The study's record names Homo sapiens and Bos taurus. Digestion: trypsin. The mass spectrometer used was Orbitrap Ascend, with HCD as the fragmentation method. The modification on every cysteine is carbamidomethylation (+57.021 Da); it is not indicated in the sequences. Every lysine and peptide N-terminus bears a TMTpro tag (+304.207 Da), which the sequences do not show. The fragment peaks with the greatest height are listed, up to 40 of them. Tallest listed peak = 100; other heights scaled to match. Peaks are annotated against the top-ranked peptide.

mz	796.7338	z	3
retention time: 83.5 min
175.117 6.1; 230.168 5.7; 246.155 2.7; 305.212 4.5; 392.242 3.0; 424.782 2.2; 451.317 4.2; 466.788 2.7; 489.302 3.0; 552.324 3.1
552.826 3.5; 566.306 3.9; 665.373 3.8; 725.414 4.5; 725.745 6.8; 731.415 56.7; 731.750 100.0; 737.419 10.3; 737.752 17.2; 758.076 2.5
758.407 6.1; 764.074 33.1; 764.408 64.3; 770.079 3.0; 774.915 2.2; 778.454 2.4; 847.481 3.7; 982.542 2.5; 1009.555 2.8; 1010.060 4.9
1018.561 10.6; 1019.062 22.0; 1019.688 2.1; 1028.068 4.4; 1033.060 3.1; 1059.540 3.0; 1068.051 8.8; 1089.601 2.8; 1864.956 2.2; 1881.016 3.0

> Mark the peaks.
175.117: y1, 246.155: y2, 305.212: whole tag, 392.242: b1, 424.782: y5^2, 489.302: y6^2, 552.324: y8-98^2, 552.826: y8-98^2 13C, 566.306: b3, 665.373: b4, 764.074: precursor-98^3, 764.408: precursor-98^3 13C, 778.454: b5, 847.481: b6-98, 1089.601: b8-98

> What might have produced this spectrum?
SSSVLS[Phospho]LEGS[Phospho]EKGLAR
Probability correct: 0.99

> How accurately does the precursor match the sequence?
m/z calculated: 796.7405. Resulting error: -8.4 ppm.

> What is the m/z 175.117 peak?
What appears at m/z 175.117 is y1, namely the last residue (R), charge 1+.

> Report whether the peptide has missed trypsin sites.
Cleavage did not occur after K12; the total is 1.

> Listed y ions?
y1, y2, y5 and y6.